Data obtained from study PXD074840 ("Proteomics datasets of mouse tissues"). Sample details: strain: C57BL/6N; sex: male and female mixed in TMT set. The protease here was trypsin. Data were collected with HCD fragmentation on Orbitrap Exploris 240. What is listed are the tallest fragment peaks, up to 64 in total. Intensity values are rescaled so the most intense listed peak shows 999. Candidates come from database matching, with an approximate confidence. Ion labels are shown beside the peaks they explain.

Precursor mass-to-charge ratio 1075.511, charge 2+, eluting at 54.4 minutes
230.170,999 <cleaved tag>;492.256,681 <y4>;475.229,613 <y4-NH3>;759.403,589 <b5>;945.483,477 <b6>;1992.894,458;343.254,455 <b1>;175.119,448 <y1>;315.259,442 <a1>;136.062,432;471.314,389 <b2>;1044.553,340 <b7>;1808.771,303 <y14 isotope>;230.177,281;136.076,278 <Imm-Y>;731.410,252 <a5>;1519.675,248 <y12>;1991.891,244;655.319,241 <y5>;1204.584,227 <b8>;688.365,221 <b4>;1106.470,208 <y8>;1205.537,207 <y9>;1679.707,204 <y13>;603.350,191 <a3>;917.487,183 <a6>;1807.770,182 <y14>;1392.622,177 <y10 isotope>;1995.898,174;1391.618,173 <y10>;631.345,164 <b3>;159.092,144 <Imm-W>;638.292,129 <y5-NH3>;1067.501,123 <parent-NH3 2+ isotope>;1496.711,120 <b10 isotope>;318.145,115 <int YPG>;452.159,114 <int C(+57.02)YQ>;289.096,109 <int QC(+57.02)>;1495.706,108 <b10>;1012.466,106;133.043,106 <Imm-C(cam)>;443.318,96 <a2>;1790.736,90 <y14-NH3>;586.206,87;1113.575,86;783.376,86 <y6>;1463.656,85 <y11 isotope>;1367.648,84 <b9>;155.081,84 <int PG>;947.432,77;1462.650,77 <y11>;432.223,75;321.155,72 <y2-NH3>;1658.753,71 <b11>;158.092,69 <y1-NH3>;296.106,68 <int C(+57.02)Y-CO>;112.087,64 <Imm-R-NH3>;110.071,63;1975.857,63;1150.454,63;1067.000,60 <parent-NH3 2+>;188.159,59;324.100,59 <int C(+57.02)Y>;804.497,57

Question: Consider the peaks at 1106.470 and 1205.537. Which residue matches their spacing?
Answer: Observed 99.067, residue mass 99.068, matched to valine (V).

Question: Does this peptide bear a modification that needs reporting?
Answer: Yes, the peptide bears a TMT 6/10/11-plex tag on the N-terminus, carbamidomethylation on C3 and carbamidomethylation on C8.

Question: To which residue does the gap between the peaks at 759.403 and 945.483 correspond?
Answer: The separation is 186.080, consistent with tryptophan (W) at residue mass 186.079.

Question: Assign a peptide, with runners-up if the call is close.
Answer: (+229.16)-IQC(+57.02)GAWVC(+57.02)YQYPGYR
ID confidence: 0.99
Also possible: none

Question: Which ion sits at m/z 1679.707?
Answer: Peak m/z 1679.707 -> y13: the last 13 residues (CGAWVCYQYPGYR), charge 1+.

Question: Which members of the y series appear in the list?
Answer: y1, y4, y5, y6, y8, y9, y10, y11, y12, y13 and y14.